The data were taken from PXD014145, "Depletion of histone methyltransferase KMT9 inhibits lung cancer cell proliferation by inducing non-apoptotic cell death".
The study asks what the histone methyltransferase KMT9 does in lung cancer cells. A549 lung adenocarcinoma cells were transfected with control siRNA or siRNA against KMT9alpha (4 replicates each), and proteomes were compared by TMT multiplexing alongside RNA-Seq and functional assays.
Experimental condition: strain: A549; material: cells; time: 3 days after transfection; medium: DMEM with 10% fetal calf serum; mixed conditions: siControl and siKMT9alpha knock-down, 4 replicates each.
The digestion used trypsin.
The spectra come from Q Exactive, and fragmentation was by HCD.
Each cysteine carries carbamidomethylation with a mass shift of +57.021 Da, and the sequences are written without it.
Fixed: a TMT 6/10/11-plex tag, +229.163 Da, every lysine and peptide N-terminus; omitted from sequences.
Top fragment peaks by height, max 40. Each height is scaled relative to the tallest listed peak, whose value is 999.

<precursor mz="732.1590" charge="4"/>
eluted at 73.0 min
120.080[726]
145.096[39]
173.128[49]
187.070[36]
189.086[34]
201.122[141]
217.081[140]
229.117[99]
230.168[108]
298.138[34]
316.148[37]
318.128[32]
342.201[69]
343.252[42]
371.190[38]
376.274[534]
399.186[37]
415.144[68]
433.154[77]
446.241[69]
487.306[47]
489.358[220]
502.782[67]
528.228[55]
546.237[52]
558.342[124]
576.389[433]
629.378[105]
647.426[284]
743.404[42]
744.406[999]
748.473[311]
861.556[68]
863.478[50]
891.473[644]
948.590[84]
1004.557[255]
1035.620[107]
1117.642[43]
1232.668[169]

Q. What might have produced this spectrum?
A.
1. LGSAADFLLDISETDLSSLTASIK, 99%

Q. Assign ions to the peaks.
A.
m/z 376.27: y1+
m/z 489.36: y2+
m/z 576.39: y3+
m/z 647.43: y4+
m/z 748.47: y5+
m/z 861.56: y6+
m/z 948.59: y7+
m/z 1035.62: y8+
m/z 343.25: b1+
m/z 487.31: b3+
m/z 558.34: b4+
m/z 629.38: b5+
m/z 744.41: b6+
m/z 891.47: b7+
m/z 1004.56: b8+
m/z 1117.64: b9+
m/z 1232.67: b10+
m/z 863.48: a7+
m/z 173.13: int IS-CO
m/z 187.07: int AD
m/z 189.09: int SE-CO
m/z 201.12: int IS
m/z 217.08: int SE
m/z 229.12: int LD
m/z 298.14: int DIS-H2O
m/z 316.15: int DIS
m/z 318.13: int SET
m/z 342.20: int LLD
m/z 433.15: int SETD
m/z 120.08: imm(F)
m/z 230.17: intact tag

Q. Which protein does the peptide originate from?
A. Filamin-B (FLNB, O75369), residues 1920 to 1943.

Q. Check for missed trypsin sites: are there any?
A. Count: 0.

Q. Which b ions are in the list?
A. b1, b3, b4, b5, b6, b7, b8, b9 and b10.

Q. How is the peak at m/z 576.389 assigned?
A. m/z 576.389 corresponds to y3+, i.e. the last 3 residues (SIK), charge 1+.